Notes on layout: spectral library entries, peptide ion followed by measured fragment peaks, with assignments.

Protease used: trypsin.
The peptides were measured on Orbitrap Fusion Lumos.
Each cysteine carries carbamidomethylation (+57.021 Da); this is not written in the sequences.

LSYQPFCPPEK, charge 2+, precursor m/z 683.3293
120.07 9
129.10 8 y1-H2O
130.09 3 y1-NH3
136.08 60 imm. Y
147.11 5 y1
173.13 6 a2
175.12 7
181.10 17
183.11 3 b2-H2O
186.09 3
199.11 5 int. PE-CO
201.12 7 b2
219.15 8
223.11 13 int. SY-CO
227.10 8 int. PE
249.16 10
251.10 6 int. SY
260.20 4
261.16 5
275.10 3
277.16 7
292.13 15 int. YQ
324.16 5 int. PPE
342.17 9
343.21 8
346.18 11 b3-H2O
364.19 2 b3
373.21 12 y3
379.16 3 int. SYQ
381.21 6
399.27 3
405.16 8 int. PFC
424.22 4
437.71 4 y7²⁺
452.25 9 y4-H2O
469.31 3
470.26 94 y4
489.25 4
492.73 8 y8-H2O²⁺
528.28 3
534.25 3
590.31 3
612.27 4 y5-H2O
613.26 3 y5-NH3
630.29 21 y5
663.30 10
761.36 5
776.39 13
777.38 8
874.41 100 y7
890.50 3
923.45 10
924.46 3
975.49 4
984.46 3 y8-H2O
985.45 15 y8-NH3
1051.51 7
1088.60 5
1118.55 8
1138.57 4
1139.55 3
1165.54 2 y9
1252.57 3 y10
1267.60 3
Est. probability: 99%

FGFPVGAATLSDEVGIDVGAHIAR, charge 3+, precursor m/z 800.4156
169.13 20 int. PV-CO
175.12 15 y1
187.14 9 int. TL-CO
190.05 12
197.13 11 int. PV
201.12 8 int. LS
205.10 8 b2
215.14 11 int. TL
228.13 7 int. VGA
245.08 8 int. DE
246.16 7 y2
254.15 11 int. PVG
283.14 7
286.14 6 int. EVG
297.16 6
317.18 6
319.09 6
325.19 10 int. PVGA
332.11 6 int. SDE
359.24 8 y3
396.23 9 int. PVGAA
479.27 7 y4-NH3
482.22 7
496.30 9 y4
504.79 6 y10²⁺
517.31 9
543.21 6
567.33 7 y5
595.31 8
615.26 7
616.37 9
624.35 48 y6
687.36 5
723.42 48 y7
744.34 6
752.34 7
753.44 12
760.37 8
765.37 8
812.40 9
821.42 7 y8-NH3
823.37 9
826.95 6
838.45 73 y8
853.40 8
873.38 7
874.40 7
881.50 9
913.47 7
951.53 9 y9
986.47 7
1008.55 100 y10
1057.48 9
1080.44 9
1107.62 25 y11
1115.55 8
1236.66 25 y12
1245.55 10
1351.69 18 y13
1356.73 8
1438.74 24 y14
1439.71 21
1440.75 9
1551.83 8 y15
Est. probability: 99%

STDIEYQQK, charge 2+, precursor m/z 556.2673
116.07 30
126.05 25
129.10 19 y1-H2O
130.09 7 y1-NH3
136.08 25 imm. Y
138.05 6
143.08 27
147.11 12 y1
161.09 40 a2
168.07 6
171.08 33 b2-H2O
175.12 9
189.09 30 b2
201.12 31 int. DI-CO
204.09 16
207.11 6
217.08 7 int. TD
229.12 10 int. DI
240.13 6
243.14 5 int. IE
257.12 6 int. QQ
257.16 11 y2-H2O
258.15 23 y2-NH3
275.10 6
275.17 22 y2
286.10 46 b3-H2O
292.13 13 int. YQ
304.11 41 b3
358.16 18 int. DIE
368.19 7
369.18 6
385.22 16 y3-H2O
386.21 24 y3-NH3
389.20 8
403.16 11 int. EYQ-H2O
403.23 15 y3
417.21 9
420.19 6 int. YQQ
421.17 5 int. EYQ
518.27 13
521.23 7 int. DIEY
546.76 7
549.26 7
566.29 57 y4
631.35 15
677.33 16 y5-H2O
678.31 26 y5-NH3
695.34 93 y5
754.35 13
756.37 8
791.38 11
808.42 51 y6
825.39 16
878.42 17
891.43 10
906.42 14 y7-NH3
908.46 68
923.45 100 y7
938.47 11
949.45 7
964.42 9
1047.52 7
1075.50 14
1093.51 20
Est. probability: 99%

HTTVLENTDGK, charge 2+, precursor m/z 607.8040
126.05 6
129.10 21 y1-H2O
130.09 6 y1-NH3
136.08 4
147.11 17 y1
166.10 4
175.12 12
181.06 6
186.12 5 y2-H2O
198.09 8
200.10 6
204.13 21 y2
212.10 5
221.10 7 b2-H2O
226.08 8
227.07 5
234.15 5
239.11 23 b2
244.09 6
244.17 11
258.14 5
277.09 4
278.15 6
284.16 5
312.16 5
319.16 11 y3
324.12 5
331.23 6
341.22 6
343.23 5
362.18 6
389.17 11
418.23 5
420.21 10 y4
421.22 5 b4-H2O
461.57 7
461.91 5
493.92 8
494.26 7
534.25 10 y5
543.31 29
573.25 5
577.28 7
580.79 5
589.30 6
590.28 10
663.30 13
681.36 5 b6
683.34 6
776.37 10 y7
777.39 9 b7-H2O
788.91 10
875.44 9 y8
947.47 5
976.49 30 y9
993.45 8 b9-H2O
1011.49 4
1068.48 7 b10
1077.54 22 y10
1087.53 7
1196.58 59
1285.65 33
1382.69 100
1479.74 72
Est. probability: 99%

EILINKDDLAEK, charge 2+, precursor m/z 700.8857
129.07 4
129.10 26 y1-H2O
130.09 12 y1-NH3
136.08 5
147.11 22 y1
175.12 8
197.13 13
199.18 20 int. IL-CO
201.12 6 int. DL-CO
214.12 5
215.14 100 a2
226.12 8
227.18 10 int. IL
228.13 7 int. IN
229.12 4 int. DL
230.08 11
240.13 5
243.13 81 b2
244.09 4
246.18 4
258.14 23 y2-H2O
276.16 16 y2
310.21 5
338.21 13 b3-H2O
344.14 4 int. DDL
347.19 16 y3
356.22 27 b3
371.24 12
449.24 13
460.28 21 y4
466.74 11 y8²⁺
471.26 5 int. INKD
472.25 4
473.20 9 int. NKDD
523.28 14 y9²⁺
543.28 6
544.23 5
569.25 5
575.30 20 y5
586.28 18
657.32 15
668.88 8
672.32 6 y6-H2O
682.33 6
683.34 6
690.33 33 y6
715.33 6
770.40 8
786.36 15
812.45 5
818.42 28 y7
883.48 4
899.46 5
915.45 18 y8-NH3
923.49 7 b8-H2O
932.46 100 y8
941.50 6 b8
943.43 6
995.47 6
1027.55 6
1045.55 64 y9
1158.64 76 y10
1159.62 11
1382.75 30
Est. probability: 99%